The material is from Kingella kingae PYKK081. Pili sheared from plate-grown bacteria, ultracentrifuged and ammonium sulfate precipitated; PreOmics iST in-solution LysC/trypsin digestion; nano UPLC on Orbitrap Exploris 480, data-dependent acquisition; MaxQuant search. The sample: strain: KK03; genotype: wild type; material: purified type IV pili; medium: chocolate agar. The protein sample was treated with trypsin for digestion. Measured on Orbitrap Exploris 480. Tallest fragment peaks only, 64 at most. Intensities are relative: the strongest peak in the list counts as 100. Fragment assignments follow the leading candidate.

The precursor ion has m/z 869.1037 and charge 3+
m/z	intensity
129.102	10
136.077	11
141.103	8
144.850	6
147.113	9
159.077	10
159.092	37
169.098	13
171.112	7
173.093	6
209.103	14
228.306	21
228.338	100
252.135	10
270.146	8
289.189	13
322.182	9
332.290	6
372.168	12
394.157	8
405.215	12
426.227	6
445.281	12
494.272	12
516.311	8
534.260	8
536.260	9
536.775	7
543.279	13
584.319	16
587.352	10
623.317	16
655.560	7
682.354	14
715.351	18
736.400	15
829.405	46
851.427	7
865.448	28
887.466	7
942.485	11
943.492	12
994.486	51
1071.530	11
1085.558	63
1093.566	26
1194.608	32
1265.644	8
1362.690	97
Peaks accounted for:
mz,ion
494.272,y4
623.317,y5 +E
736.400,y6 +L
865.448,y7 +E
994.486,y8 +E
1093.566,y9 +V
1194.608,y10 +T
1265.644,y11 +A
1362.690,y12 +P
209.103,b2 +AH
372.168,b3 +Y
584.319,b5 +VL
715.351,b6 +M
829.405,b7 +N
942.485,b8 +I
1071.530,b9 +E
536.260,b9^2
141.103,internal PA-CO
169.098,internal PA
173.093,internal AT
252.135,internal ATP-H2O
270.146,internal ATP
136.077,immonium Y
943.492,b8 M+1
Call: AHYVLMNIEATPATVEELETAFR
Chance of being right: 0.99
Mods: none; Chemical formula: C116H181N29O37S; Matched intensity: 55%; Bonds covered: 16 of 22; Precursor neutral mass: 2604.289 Da; Order taken from the database: A1-H2, V4-L5, A10-T11, T20-R23